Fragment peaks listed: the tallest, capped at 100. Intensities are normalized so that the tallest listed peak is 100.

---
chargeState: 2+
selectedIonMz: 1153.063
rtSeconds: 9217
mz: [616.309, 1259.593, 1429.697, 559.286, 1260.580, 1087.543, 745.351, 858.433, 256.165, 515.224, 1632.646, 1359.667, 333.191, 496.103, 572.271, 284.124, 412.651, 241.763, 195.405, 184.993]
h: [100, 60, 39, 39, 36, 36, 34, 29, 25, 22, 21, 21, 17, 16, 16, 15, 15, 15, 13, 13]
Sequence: VVGVDGWYAVGDSAALEGPEWK
P(correct): 90%
Not ruled out: none
Modifications: none; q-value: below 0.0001; Protein match: Sulfide-quinone reductase (CT1087, Q8KDG3); Location: 277-298; Protein's organism: Chlorobaculum tepidum; Observed mass: 2304.111 Da
Ions assigned: [(333.191, "y2 +WK"), (559.286, "y4 +PE"), (616.309, "y5 +G"), (745.351, "y6 +E"), (858.433, "y7 +L"), (1087.543, "y10 +SAA"), (1259.593, "y12 +GD"), (1429.697, "y14 +AV"), (256.165, "b3 +VVG"), (284.124, "int(EGP)")]

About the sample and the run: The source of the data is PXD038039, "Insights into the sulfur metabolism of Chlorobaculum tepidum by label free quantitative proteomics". This one is from Chlorobaculum tepidum TLS. Sample details: material: whole cell lysate; time: 40 hours post incubation. Peptides were produced with trypsin as the protease. Note that fragmentation was by HCD.